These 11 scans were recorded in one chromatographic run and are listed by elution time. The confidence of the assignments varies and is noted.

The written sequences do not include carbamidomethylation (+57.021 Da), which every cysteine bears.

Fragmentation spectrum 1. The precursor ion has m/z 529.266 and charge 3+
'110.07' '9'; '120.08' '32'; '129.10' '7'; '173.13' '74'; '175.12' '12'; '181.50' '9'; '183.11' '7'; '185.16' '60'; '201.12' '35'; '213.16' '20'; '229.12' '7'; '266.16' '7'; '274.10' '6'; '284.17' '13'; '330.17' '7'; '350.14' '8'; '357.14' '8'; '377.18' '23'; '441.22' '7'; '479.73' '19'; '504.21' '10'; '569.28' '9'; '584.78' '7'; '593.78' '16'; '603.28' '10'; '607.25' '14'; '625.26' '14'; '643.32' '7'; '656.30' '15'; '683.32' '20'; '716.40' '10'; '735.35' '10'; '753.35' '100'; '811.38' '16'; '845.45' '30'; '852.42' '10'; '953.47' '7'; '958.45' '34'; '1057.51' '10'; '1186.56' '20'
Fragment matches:
| m/z | ion |
|---|---|
| 284.17 | y2 +HK |
| 656.30 | y6 |
| 753.35 | y7 +P |
| 377.18 | y7^2+ |
| 852.42 | y8 +V |
| 953.47 | y9 +T |
| 213.16 | b2 +VI |
| 129.10 | y1-H2O |
| 266.16 | y2-H2O |
| 735.35 | y7-H2O |
| 185.16 | a2 |
| 274.10 | SDA internal |
| 350.14 | FSD internal |
| 607.25 | PGEGEH internal |
| 110.07 | H immonium |
| 120.08 | F immonium |
Candidate: VIFSDATVPGEGEHK
Confidence: strong, 90%
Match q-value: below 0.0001 | Protein match: 5'-3' exoribonuclease, putative (TGME49_305780, S8EYJ2) | Measured neutral mass: 1584.776 Da | Residues the ladder does not order: V1-I2, F3-A6, G10-E13, H14-K15
Probable co-eluting peptide: SLTVEVFQNQHER/3 at m/z 529.60, with y1 175.12, b2 201.12, y3 441.22, y5 683.32, y6 811.38, y7 958.45, y8 1057.51, y9 1186.56

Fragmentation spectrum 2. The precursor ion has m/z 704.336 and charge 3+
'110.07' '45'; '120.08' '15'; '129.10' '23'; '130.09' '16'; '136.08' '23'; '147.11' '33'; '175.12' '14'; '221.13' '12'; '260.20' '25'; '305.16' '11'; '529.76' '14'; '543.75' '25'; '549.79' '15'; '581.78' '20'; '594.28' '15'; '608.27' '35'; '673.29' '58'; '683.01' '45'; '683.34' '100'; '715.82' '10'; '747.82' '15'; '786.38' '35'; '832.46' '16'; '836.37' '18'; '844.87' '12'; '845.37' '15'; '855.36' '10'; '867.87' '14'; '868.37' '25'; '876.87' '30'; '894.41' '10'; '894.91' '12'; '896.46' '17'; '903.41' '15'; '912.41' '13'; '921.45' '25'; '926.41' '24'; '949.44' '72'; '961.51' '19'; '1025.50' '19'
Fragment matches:
| m/z | ion |
|---|---|
| 147.11 | y1 +K |
| 260.20 | y2 +I |
| 896.46 | y8 |
| 1025.50 | y9 +E |
| 581.78 | y10^2+ +H |
| 673.29 | b6 |
| 786.38 | b7 +L |
| 949.44 | b8 +Y |
| 543.75 | b9^2+ +H |
| 608.27 | b10^2+ +E |
| 876.87 | b15^2+ |
| 926.41 | b16^2+ +V |
| 129.10 | y1-H2O |
| 130.09 | y1-NH3 |
| 832.46 | y8-CH4SO |
| 961.51 | y9-CH4SO |
| 549.79 | y10-CH4SO^2+ |
| 867.87 | b15-H2O^2+ |
| 921.45 | a8 |
| 683.01 | prec-CH4SO^3+ |
| 110.07 | H immonium |
| 136.08 | Y immonium |
| 683.34 | prec-CH4SO^3+ isotope |
| 868.37 | b15-H2O^2+ isotope |
Candidate: TREGNDLYHEMM[Oxidation]TTGVIK
Confidence: moderate, 65%
Not ruled out: TREGNDLYHEM[Oxidation]MTTGVIK, very weak, 25%
The site of the modification is ambiguous.
Protein match: ATP synthase subunit beta (ATPB, A0A125YYY5) | Measured neutral mass: 2109.986 Da

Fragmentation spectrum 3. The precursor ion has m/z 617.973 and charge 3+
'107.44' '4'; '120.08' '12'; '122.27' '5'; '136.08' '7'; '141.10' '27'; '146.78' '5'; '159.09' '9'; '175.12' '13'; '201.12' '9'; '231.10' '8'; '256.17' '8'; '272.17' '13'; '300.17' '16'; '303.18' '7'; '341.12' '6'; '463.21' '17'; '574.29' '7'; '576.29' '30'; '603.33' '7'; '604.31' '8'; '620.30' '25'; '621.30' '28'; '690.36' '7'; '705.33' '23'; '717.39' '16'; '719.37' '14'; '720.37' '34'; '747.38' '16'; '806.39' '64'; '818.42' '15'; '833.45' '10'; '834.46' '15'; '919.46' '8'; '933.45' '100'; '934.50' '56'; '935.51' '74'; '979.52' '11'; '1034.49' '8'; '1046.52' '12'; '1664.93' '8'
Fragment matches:
| m/z | ion |
|---|---|
| 175.12 | y1 +R |
| 303.18 | y2 +Q |
| 463.21 | y3 +C |
| 576.29 | y4 +I |
| 705.33 | y5 +E |
| 806.39 | y6 +T |
| 919.46 | y7 +I |
| 1034.49 | y8 +D |
| 603.33 | b5 |
| 690.36 | b6 +S |
| 747.38 | b7 +G |
| 818.42 | b8 +A |
| 933.45 | b9 +D |
| 1046.52 | b10 +I |
| 574.29 | b11^2+ +T |
| 231.10 | TE internal |
| 120.08 | F immonium |
Candidate: RLEGFSGADITEICQR
Confidence: very strong, 99%
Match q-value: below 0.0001 | Protein match: Cell division protein CDC48AP (CDC48AP, A0A125YJG8) | Measured neutral mass: 1850.897 Da | Residues the ladder does not order: R1-F5

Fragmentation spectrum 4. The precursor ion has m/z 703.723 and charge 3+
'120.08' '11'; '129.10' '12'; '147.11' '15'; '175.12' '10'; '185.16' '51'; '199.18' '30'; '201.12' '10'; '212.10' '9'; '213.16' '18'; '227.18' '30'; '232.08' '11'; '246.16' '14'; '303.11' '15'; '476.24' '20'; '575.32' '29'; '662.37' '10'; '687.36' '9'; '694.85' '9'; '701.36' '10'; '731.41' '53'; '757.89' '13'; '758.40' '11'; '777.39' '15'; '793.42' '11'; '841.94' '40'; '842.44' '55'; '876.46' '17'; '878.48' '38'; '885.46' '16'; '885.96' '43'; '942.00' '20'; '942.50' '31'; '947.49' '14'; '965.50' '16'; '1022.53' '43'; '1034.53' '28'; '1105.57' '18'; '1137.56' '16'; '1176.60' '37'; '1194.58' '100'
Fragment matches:
| m/z | ion |
|---|---|
| 147.11 | y1 +K |
| 476.24 | y4 +EEA |
| 701.36 | y14^2+ |
| 757.89 | y15^2+ +L |
| 793.42 | y16^2+ +A |
| 841.94 | y17^2+ +P |
| 885.46 | y18^2+ +S |
| 942.00 | y19^2+ +L |
| 227.18 | b2 +LL |
| 129.10 | y1-H2O |
| 201.12 | y2-NH3 |
| 876.46 | y18-H2O^2+ |
| 199.18 | a2 |
| 842.44 | y17^2+ isotope |
| 942.50 | y19^2+ isotope |
Candidate: LLLSPALSASGRPAVAEEEAK
Confidence: strong, 90%
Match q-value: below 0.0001 | Protein match: Uncharacterized protein (TGME49_297460, S8GJX1) | Measured neutral mass: 2108.147 Da | Residues the ladder does not order: S8-E17, E18-A20
Probable co-eluting peptide: ACAASAVDLLTCR/2 at m/z 704.34, with y1 175.12, b2 232.08, b3 303.11, y5 662.37, y9 1034.53, y10 1105.57

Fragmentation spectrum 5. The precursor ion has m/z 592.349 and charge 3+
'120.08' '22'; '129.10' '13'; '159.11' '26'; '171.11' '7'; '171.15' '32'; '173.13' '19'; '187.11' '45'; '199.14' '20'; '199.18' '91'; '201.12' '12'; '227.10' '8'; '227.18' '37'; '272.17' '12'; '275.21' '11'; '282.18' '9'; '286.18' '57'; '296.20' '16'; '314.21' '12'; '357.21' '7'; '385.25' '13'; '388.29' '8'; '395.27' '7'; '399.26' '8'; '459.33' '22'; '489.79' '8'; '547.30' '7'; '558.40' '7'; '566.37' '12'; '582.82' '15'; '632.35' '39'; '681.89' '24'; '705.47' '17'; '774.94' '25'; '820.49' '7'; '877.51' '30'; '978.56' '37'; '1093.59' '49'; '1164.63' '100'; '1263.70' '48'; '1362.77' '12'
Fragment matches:
| m/z | ion |
|---|---|
| 275.21 | y2 +KK |
| 388.29 | y3 +L |
| 459.33 | y4 +A |
| 558.40 | y5 +V |
| 705.47 | y6 +F |
| 820.49 | y7 +D |
| 877.51 | y8 +G |
| 978.56 | y9 +T |
| 489.79 | y9^2+ |
| 1093.59 | y10 +D |
| 547.30 | y10^2+ |
| 1164.63 | y11 +A |
| 582.82 | y11^2+ |
| 1263.70 | y12 +V |
| 632.35 | y12^2+ |
| 1362.77 | y13 +V |
| 681.89 | y13^2+ |
| 774.94 | y15^2+ +SV |
| 227.18 | b2 +LL |
| 314.21 | b3 +S |
| 129.10 | y1-H2O |
| 296.20 | b3-H2O |
| 395.27 | b4-H2O |
| 199.18 | a2 |
| 159.11 | SV-CO internal |
| 171.11 | VA internal |
| 171.15 | VV-CO internal |
| 173.13 | LS-CO internal |
| 187.11 | SV internal |
| 199.14 | VV internal |
| 201.12 | LS internal |
| 286.18 | SVV internal |
| 385.25 | SVVV internal |
| 399.26 | LSVV internal |
| 120.08 | F immonium |
Candidate: LLSVVVADTGDFVALKK
Confidence: very strong, 99%
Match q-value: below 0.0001 | Protein match: transaldolase (TGME49_229360, S8F088) | Measured neutral mass: 1774.025 Da | Residues the ladder does not order: none

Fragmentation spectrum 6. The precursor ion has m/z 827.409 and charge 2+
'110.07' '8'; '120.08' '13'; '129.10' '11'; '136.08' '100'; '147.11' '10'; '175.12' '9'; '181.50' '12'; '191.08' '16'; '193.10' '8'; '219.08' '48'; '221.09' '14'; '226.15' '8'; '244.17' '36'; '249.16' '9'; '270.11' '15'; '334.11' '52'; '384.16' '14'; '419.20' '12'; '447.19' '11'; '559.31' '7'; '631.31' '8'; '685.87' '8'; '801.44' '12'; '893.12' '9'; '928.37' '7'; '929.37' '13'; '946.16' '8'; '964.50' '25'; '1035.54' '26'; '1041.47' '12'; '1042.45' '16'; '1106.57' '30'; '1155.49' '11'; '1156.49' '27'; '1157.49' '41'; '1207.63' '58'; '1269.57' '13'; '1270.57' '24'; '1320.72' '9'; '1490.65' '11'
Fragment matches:
| m/z | ion |
|---|---|
| 147.11 | y1 +K |
| 244.17 | y2 +P |
| 559.31 | y5 +LSD |
| 801.44 | y7 +EL |
| 964.50 | y8 +Y |
| 1035.54 | y9 +A |
| 1106.57 | y10 +A |
| 1207.63 | y11 +T |
| 1320.72 | y12 +I |
| 219.08 | b2 +M[Oxidation]A |
| 334.11 | b3 +D |
| 447.19 | b4 +I |
| 129.10 | y1-H2O |
| 226.15 | y2-H2O |
| 270.11 | b3-CH4SO |
| 191.08 | a2 |
| 419.20 | a4 |
| 136.08 | Y immonium |
Candidate: M[Oxidation]ADITAAYELLSDPK
Confidence: very strong, 99%
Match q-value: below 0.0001 | Protein match: DnaJ C terminal region domain-containing protein (TGME49_207760, A0A125YH97) | Measured neutral mass: 1652.803 Da | Residues the ladder does not order: M1-A2, E9-L10, L11-D13

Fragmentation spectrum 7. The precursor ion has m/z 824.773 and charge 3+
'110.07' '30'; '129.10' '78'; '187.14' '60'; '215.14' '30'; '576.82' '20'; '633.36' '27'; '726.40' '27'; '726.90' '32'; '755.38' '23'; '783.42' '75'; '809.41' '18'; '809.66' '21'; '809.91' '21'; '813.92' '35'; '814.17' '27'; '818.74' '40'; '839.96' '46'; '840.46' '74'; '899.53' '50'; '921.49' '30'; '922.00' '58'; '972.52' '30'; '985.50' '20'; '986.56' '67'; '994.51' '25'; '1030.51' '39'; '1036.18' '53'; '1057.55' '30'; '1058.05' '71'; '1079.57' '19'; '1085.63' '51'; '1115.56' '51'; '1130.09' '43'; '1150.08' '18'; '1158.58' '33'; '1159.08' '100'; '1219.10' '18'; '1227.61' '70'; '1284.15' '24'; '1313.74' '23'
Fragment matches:
| m/z | ion |
|---|---|
| 899.53 | y8 |
| 986.56 | y9 +S |
| 1085.63 | y10 +V |
| 1313.74 | y12 +DI |
| 215.14 | b2 +TL |
| 1030.51 | b10 |
| 985.50 | y18-NH3^2+ |
| 187.14 | a2 |
Candidate: TLTAVQDGMLEDIVSPTEIVGKR
Confidence: strong, 90%
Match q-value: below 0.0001 | Protein match: 40S ribosomal protein S7 (RPS7, A0A125YZ19) | Measured neutral mass: 2471.297 Da | Residues the ladder does not order: T1-L2, T3-L10, D12-I13, P16-R23

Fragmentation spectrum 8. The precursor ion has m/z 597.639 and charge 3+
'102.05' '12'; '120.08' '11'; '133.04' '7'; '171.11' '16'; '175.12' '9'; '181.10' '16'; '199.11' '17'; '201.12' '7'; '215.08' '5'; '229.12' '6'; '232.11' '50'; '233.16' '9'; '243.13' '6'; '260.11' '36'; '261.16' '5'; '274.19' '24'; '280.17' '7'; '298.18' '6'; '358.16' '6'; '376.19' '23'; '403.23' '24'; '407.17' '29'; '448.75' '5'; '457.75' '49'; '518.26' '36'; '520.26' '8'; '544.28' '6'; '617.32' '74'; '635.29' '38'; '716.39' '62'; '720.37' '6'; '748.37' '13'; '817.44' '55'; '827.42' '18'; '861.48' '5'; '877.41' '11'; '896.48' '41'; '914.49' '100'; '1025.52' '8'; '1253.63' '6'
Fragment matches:
| m/z | ion |
|---|---|
| 175.12 | y1 +R |
| 274.19 | y2 +V |
| 403.23 | y3 +E |
| 518.26 | y4 +D |
| 617.32 | y5 +V |
| 716.39 | y6 +V |
| 817.44 | y7 +T |
| 914.49 | y8 +P |
| 457.75 | y8^2+ |
| 260.11 | b2 +CV |
| 407.17 | b3 +F |
| 520.26 | b4 +L |
| 635.29 | b5 +D |
| 748.37 | b6 +L |
| 877.41 | b7 +E |
| 896.48 | y8-H2O |
| 448.75 | y8-H2O^2+ |
| 1025.52 | y9-H2O |
| 1253.63 | y11-H2O |
| 133.04 | a1 |
| 232.11 | a2 |
| 720.37 | a6 |
| 171.11 | PT-CO internal |
| 181.10 | PT-H2O internal |
| 199.11 | PT internal |
| 201.12 | TV internal |
| 229.12 | LD internal |
| 233.16 | FL-CO internal |
| 243.13 | LE internal |
| 261.16 | FL internal |
| 280.17 | PTV-H2O internal |
| 298.18 | PTV internal |
| 358.16 | DLE internal |
| 376.19 | FLD internal |
| 102.05 | E immonium |
| 120.08 | F immonium |
Candidate: CVFLDLEPTVVDEVR
Confidence: very strong, 99%
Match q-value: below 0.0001 | Protein match: Tubulin alpha chain (P10873) | Measured neutral mass: 1789.895 Da | Residues the ladder does not order: C1-V2

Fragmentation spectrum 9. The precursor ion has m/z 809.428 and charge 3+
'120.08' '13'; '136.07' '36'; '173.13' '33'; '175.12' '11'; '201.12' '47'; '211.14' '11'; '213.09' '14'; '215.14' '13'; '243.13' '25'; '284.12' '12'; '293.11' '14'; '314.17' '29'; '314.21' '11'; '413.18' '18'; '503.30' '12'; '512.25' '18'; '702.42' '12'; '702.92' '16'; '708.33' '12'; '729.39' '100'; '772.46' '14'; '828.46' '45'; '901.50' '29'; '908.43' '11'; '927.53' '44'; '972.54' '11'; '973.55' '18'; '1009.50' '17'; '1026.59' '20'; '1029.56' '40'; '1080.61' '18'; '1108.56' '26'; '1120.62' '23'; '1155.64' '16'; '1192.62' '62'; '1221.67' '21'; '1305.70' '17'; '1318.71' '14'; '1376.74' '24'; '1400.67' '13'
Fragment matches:
| m/z | ion |
|---|---|
| 503.30 | y4 |
| 729.39 | y6 +PE |
| 828.46 | y7 +V |
| 927.53 | y8 +V |
| 1026.59 | y9 +V |
| 1155.64 | y10 +E |
| 1318.71 | y11 +Y |
| 201.12 | b2 +TV |
| 314.21 | b3 +I |
| 1009.50 | b10 |
| 1108.56 | b11 +V |
| 1400.67 | b13 +YE |
| 173.13 | a2 |
| 213.09 | PD internal |
| 293.11 | YE internal |
| 413.18 | PEW internal |
| 512.25 | VPEW internal |
| 136.07 | Y immonium |
Candidate: TVISPDPNANVYEVVVPEWVAK
Confidence: strong, 90%
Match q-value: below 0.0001 | Protein match: DNA-directed RNA polymerase subunit (POLR3A, A0A125YX49) | Measured neutral mass: 2425.262 Da | Residues the ladder does not order: T1-V2, S4-N10, P17-E18, W19-K22
Probable co-eluting peptide: IEALYQELLEIER/2 at m/z 809.94, with y1 175.12, b2 243.13, b3 314.17, y6 772.46, y7 901.50, y8 1029.56, y9 1192.62, y10 1305.70, y11 1376.74

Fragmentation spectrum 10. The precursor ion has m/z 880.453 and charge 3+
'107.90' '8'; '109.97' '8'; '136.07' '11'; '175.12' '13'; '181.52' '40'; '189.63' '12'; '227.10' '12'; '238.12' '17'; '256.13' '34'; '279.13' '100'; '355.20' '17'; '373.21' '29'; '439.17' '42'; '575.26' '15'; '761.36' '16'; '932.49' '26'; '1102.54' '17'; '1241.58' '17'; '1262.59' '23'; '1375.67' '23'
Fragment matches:
| m/z | ion |
|---|---|
| 373.21 | y3 +PEK |
| 575.26 | y5 +SD |
| 761.36 | y6 +W |
| 1102.54 | y9 +DLL |
| 1262.59 | y10 +C |
| 1375.67 | y11 +L |
| 355.20 | y3-H2O |
| 279.13 | y5-H2O^2+ |
Candidate: IVRPTDVPDTGLLCDLLWSDPEK
Confidence: strong, 90%
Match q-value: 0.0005 | Protein match: Serine/threonine-protein phosphatase (TGME49_310700, A0A125YY13) | Measured neutral mass: 2638.337 Da | Residues the ladder does not order: I1-L12, D15-L17, S19-D20, P21-K23

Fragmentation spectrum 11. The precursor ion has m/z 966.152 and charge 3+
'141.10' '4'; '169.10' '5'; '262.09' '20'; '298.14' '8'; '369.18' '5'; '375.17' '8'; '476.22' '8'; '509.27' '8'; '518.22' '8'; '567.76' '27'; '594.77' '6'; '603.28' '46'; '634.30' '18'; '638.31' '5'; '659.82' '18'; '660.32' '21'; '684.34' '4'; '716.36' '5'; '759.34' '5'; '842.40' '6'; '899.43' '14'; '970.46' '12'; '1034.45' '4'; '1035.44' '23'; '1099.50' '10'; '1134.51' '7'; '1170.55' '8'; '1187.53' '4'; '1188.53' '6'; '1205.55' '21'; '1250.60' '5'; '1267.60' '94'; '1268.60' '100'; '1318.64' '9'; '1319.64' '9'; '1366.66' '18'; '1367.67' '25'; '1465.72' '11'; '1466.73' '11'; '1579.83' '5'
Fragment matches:
| m/z | ion |
|---|---|
| 509.27 | y5 |
| 638.31 | y6 +E |
| 842.40 | y8 +GF |
| 899.43 | y9 +G |
| 970.46 | y10 +A |
| 1099.50 | y11 +E |
| 1170.55 | y12 +A |
| 1267.60 | y13 +P |
| 1366.66 | y14 +V |
| 1465.72 | y15 +V |
| 262.09 | b2 +NM[Oxidation] |
| 375.17 | b3 +I |
| 476.22 | b4 +T |
| 634.30 | b6 +GT |
| 1035.44 | b10 |
| 1134.51 | b11 +V |
| 1205.55 | b12 +A |
| 1318.64 | b13 +L |
| 1187.53 | b12-H2O |
| 1188.53 | b12-NH3 |
| 141.10 | PA-CO internal |
| 169.10 | PA internal |
| 298.14 | PAE internal |
| 369.18 | PAEA internal |
| 1268.60 | y13 isotope |
| 1319.64 | b13 isotope |
| 1367.67 | y14 isotope |
| 1466.73 | y15 isotope |
Candidate: NM[Oxidation]ITGTSQADVALLVVPAEAGGFEGAFSK
Confidence: very strong, 99%
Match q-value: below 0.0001 | Protein match: Elongation factor 1-alpha (TGME49_286420, A0A125YKL3) | Measured neutral mass: 2895.434 Da | Residues the ladder does not order: N1-M2, G5-T6, S7-D10, G22-F23, G25-K29

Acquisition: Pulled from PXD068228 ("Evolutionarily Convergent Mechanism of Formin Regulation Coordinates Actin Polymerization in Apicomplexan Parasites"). The material is from Toxoplasma gondii ME49. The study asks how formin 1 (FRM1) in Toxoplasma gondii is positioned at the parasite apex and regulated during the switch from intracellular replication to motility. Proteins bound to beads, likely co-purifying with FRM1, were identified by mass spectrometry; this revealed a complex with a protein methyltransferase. Sample details: strain: ME49; extract: in-gel tryptic digest. For digestion, trypsin was used. Spectrometer: Orbitrap Eclipse.